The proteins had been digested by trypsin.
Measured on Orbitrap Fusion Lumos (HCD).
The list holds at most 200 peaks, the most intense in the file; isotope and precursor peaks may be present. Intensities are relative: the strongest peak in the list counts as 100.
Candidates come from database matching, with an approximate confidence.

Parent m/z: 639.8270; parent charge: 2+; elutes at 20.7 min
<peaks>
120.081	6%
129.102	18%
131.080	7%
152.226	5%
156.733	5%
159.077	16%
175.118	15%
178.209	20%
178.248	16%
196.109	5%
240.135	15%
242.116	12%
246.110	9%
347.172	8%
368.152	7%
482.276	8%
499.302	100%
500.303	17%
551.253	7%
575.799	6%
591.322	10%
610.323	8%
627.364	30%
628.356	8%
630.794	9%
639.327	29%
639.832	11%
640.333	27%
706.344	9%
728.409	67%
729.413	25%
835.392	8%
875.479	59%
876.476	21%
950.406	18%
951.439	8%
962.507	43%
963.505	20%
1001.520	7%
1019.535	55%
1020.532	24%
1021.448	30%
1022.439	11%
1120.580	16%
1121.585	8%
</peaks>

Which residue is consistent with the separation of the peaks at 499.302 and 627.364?
For a gap of 128.062, the match is glutamine (Q), with residue mass 128.059.

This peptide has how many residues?
The peptide is 12 residues long.

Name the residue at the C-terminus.
R = arginine.

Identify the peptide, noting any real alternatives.
GTTGSFTQPNLR
Confidence in the match: 99%
Other contenders: none close

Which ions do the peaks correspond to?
[(499.30, "y4"), (728.41, "y6"), (875.48, "y7"), (1019.54, "y9"), (962.51, "y8"), (627.36, "y5"), (729.41, "y6 iso1"), (1020.53, "y9 iso1"), (876.48, "y7 iso1"), (963.51, "y8 iso1"), (500.30, "y4 iso1"), (159.08, "b2"), (1120.58, "y10"), (175.12, "y1"), (242.12, "b3-H2O"), (639.83, "precursor²⁺"), (246.11, "int. TGS"), (482.28, "y4-NH3"), (1121.59, "y10 iso1"), (551.25, "b6"), (131.08, "a2"), (1001.52, "y9-H2O"), (120.08, "imm(F)")]

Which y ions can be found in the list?
y1, y4, y5, y6, y7, y8, y9 and y10.